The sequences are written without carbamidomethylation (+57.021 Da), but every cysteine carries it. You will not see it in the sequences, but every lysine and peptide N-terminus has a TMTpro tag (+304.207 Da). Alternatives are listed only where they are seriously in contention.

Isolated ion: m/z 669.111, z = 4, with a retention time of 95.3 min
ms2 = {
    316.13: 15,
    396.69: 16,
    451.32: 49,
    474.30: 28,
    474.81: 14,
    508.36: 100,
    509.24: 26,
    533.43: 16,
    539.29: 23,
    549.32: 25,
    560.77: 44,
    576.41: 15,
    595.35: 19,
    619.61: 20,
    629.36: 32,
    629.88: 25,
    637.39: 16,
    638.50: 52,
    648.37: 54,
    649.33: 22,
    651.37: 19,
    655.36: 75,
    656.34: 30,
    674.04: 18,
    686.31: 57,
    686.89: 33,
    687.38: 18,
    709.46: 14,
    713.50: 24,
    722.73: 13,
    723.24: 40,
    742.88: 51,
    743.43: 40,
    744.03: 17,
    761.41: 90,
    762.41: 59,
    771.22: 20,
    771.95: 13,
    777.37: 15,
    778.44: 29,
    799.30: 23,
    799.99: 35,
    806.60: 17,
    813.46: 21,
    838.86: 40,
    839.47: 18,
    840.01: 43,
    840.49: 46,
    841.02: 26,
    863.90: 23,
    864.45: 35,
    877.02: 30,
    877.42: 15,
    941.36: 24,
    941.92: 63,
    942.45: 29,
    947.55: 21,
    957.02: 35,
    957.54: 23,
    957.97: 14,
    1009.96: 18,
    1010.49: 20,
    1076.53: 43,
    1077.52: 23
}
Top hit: EDVIWELLNHAQEHFGK [very strong, 99%]
Mods: only the fixed ones | Cleavages seen: 14 of 16 | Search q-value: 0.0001 | Observed mass: 2672.415 Da
Assigned peaks:
508.36 → y2
761.41 → b4
655.36 → y3
941.92 → b13++
686.31 → y9++
648.37 → b3
638.50 → y13+++
742.88 → y10++
451.32 → y1
560.77 → y7++
1076.53 → b6
864.45 → y12++
957.02 → y13++
629.36 → y8++
877.02 → b12++
656.34 → y3 13C
509.24 → y2 13C
549.32 → b2
1077.52 → b6 13C
799.30 → y11++
649.33 → b3 13C
947.55 → b5
1010.49 → b14++
637.39 → y3-H2O
396.69 → y4++
777.37 → b10++

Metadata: Sampled organism(s): Homo sapiens. Sample details: material: cultured cells; mixed conditions: mesothelioma patient-derived cell lines 7T, 8T, 13T and healthy primary control cells. Enzyme: trypsin. Instrument used: Orbitrap Fusion Lumos. Fragmentation used: CID. Fragment tolerance: 0.5 m/z.